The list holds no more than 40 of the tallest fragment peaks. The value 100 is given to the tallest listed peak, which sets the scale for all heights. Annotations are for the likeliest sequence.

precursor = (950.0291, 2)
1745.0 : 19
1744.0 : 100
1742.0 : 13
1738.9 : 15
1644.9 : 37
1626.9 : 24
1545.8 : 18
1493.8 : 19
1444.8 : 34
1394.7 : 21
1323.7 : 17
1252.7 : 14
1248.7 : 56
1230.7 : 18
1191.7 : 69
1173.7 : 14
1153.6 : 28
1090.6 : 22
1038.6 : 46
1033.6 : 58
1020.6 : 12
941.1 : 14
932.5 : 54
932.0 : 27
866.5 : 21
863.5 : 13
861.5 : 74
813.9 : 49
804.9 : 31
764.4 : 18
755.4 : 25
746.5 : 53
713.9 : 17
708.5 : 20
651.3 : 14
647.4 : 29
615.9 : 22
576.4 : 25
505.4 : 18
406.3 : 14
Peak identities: 406.3 = b1 | 505.4 = b2 | 576.4 = b3 | 647.4 = b4 | 651.3 = y6 | 708.5 = y7 | 746.5 = b5 | 861.5 = b6 | 866.5 = y9 | 932.5 = b7 | 941.1 = p-18^2 | 1020.6 = y11-18 | 1033.6 = b8 | 1038.6 = y11 | 1090.6 = b9 | 1153.6 = y12 | 1173.7 = b10-18 | 1191.7 = b10 | 1230.7 = b11-18 | 1248.7 = b11 | 1252.7 = y13 | 1323.7 = y14 | 1394.7 = y15 | 1444.8 = b13 | 1493.8 = y16 | 1545.8 = b14 | 1626.9 = b15-18 | 1644.9 = b15 | 1744.0 = b16 | 1745.0 = b16+i
Peptide: (tmtpro)-TVAAVDATGTGPVTVVH (0.99)
Formula: C77[13C]7H140N20[15N]2O27
Precursor error: +0.1 ppm
Source protein: TolB protein (KY5_0227c, A0A291Q171)
Protein positions: 231-247
Observed mass: 1898.044 Da
Termini: one end was not made by the enzyme
Order not fixed by the main ion series: P12-V13

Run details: Organism(s): Streptomyces formicae. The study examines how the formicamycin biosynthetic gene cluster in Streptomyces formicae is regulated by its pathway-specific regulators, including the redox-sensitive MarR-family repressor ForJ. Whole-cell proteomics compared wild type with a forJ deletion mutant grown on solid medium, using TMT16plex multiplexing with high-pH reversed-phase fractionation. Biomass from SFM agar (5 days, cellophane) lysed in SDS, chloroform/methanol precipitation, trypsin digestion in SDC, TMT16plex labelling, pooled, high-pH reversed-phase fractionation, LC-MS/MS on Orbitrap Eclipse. The sample: material: whole-cell biomass; medium: SFM agar; time: 5 days growth. Protease for the digest: trypsin. For these measurements the instrument was Orbitrap Eclipse and fragmentation was done by CID. Fragment masses are of low resolution, good to about 0.5 m/z.